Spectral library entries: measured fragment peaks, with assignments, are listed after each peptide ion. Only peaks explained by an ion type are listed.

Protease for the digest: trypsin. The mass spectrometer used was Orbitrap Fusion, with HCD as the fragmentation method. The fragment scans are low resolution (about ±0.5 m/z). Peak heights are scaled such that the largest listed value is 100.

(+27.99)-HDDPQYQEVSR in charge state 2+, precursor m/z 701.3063
pic 110.21 / 14 immonium H
pic 166.03 / 25 b1
pic 175.15 / 10 y1
pic 262.15 / 13 y2
pic 281.13 / 29 b2
pic 361.12 / 7 y3
pic 368.13 / 17 a3
pic 378.11 / 17 b3-H2O
pic 396.17 / 62 b3
pic 397.14 / 22 b3 M+1
pic 490.22 / 14 y4
pic 609.85 / 7 y10-H2O++
pic 618.35 / 13 y5
pic 621.21 / 17 b5
pic 622.04 / 9 b5 M+1
pic 692.62 / 77 p-H2O++
pic 781.44 / 20 y6
pic 782.42 / 12 y6 M+1
pic 892.44 / 9 y7-NH3
pic 1006.57 / 100 y8
pic 1007.56 / 66 y8 M+1
pic 1121.58 / 14 y9
Reliability: high

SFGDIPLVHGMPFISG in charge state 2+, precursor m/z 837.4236
pic 120.13 / 31 immonium F
pic 163.15 / 27 y2
pic 207.20 / 97 a2
pic 217.14 / 18 b2-H2O
pic 235.18 / 52 b2
pic 276.20 / 13 y3
pic 292.17 / 15 b3
pic 389.19 / 16 b4-H2O
pic 407.20 / 77 b4
pic 408.19 / 13 b4 M+1
pic 492.26 / 36 a5
pic 502.27 / 13 b5-H2O or y5-H2O
pic 520.31 / 47 y5 or b5
pic 626.57 / 12 b12++
pic 845.42 / 27 y8
pic 846.41 / 12 y8 M+1
pic 966.57 / 12 b9
pic 1023.57 / 15 b10
pic 1154.62 / 100 y11
pic 1155.66 / 64 y11 M+1
Reliability: very high